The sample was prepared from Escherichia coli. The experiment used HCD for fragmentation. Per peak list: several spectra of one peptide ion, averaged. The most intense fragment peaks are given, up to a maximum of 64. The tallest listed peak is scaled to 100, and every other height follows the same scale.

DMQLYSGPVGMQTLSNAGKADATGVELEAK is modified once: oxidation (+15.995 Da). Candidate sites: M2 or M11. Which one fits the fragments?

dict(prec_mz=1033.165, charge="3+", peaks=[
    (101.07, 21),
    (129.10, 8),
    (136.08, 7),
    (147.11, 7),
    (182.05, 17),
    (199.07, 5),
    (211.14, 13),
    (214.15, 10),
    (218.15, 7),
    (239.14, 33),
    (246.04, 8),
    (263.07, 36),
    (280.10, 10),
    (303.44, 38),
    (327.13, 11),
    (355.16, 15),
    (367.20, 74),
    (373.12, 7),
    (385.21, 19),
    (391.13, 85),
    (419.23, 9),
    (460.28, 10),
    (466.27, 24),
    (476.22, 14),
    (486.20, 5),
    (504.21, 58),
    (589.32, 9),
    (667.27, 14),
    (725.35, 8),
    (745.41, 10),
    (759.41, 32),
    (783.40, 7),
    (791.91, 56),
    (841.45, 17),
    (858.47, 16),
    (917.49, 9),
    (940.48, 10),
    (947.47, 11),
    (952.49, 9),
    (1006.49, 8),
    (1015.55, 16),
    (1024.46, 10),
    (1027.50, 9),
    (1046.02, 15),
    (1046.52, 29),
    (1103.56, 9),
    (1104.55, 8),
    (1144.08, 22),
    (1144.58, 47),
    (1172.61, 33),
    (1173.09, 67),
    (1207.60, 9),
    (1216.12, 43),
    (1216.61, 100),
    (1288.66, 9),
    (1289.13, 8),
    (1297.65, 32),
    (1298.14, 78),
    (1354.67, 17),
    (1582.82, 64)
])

Localized to M2: DM[Oxidation]QLYSGPVGMQTLSNAGKADATGVELEAK. It is M2, and not M11, that fits b3 at 391.13, b4 at 504.21 and y25²⁺ at 1216.12.

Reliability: near certain, 99%
Fragment ions: 1216.61: y25²⁺+i, 391.13: b3, 1298.14: y26²⁺+i, 504.21: b4, 1144.58: y23²⁺+i, 1216.12: y25²⁺, 263.07: b2, 1297.65: y26²⁺, 1046.52: y21²⁺+i, 1144.08: y23²⁺, 101.07: Imm-Q, 1046.02: y21²⁺, 476.22: a4, 667.27: b5, 327.13: b3-CH4SO, 745.41: y7, 460.28: y4, 1207.60: y25-NH3²⁺, 589.32: y5, 917.49: y9, 1027.50: prec-NH3³⁺, 1103.56: y11, 1289.13: y26-NH3²⁺, 129.10: y1-H2O, 1104.55: y11+i, 147.11: y1, 218.15: y2, 373.12: b3-H2O, 136.08: Imm-Y, 199.07: b2-CH4SO, 486.20: b4-H2O